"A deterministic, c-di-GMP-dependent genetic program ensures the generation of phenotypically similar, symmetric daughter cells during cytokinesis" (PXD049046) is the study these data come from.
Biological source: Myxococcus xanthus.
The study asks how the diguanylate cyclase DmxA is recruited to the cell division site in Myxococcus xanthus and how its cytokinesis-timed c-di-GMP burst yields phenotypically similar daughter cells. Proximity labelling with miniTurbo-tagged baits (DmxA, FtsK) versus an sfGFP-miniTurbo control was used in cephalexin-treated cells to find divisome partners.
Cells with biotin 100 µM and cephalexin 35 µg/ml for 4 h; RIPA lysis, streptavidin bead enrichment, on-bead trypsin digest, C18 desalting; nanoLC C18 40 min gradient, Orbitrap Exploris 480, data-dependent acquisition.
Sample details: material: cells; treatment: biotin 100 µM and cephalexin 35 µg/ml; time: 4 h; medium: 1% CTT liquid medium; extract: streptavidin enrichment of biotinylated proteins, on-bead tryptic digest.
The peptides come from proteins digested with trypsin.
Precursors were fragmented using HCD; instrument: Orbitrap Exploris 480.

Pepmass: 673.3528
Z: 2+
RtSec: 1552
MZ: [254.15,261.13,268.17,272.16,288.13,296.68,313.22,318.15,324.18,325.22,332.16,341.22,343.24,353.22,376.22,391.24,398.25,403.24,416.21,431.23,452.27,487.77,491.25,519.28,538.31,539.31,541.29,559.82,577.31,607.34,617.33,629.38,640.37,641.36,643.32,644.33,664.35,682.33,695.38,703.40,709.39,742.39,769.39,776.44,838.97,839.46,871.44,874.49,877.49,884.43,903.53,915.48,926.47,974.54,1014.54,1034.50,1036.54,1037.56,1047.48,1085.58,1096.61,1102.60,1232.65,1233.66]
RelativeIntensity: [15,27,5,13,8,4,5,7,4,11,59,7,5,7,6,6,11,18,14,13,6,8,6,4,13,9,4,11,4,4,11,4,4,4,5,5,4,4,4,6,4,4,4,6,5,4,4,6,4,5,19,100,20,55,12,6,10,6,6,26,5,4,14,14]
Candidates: {"LM[Oxidation]AVPDVLDAASK": "near certain, 99%"}
Chemical formula: C58H100N14O20S
Monoisotopic mass: 1344.6959 Da
Backbone bonds with an ion: 7 of 12
Taxon: Myxococcus xanthus
Order not shown by the fragments: L1-M2, P5-D6, A10-K13
What each peak is:
| m/z | ion |
|---|---|
| 261.13 | b2 |
| 268.17 | b3-CH4SO |
| 318.15 | M[Oxidation]AV internal |
| 332.16 | b3 |
| 376.22 | y4 |
| 403.24 | a4 |
| 431.23 | b4 |
| 491.25 | y5 |
| 641.36 | prec-CH4SO(2+) |
| 664.35 | prec-H2O(2+) |
| 703.40 | y7 |
| 742.39 | b7 |
| 915.48 | y9 |
| 1014.54 | y10 |
| 1085.58 | y11 |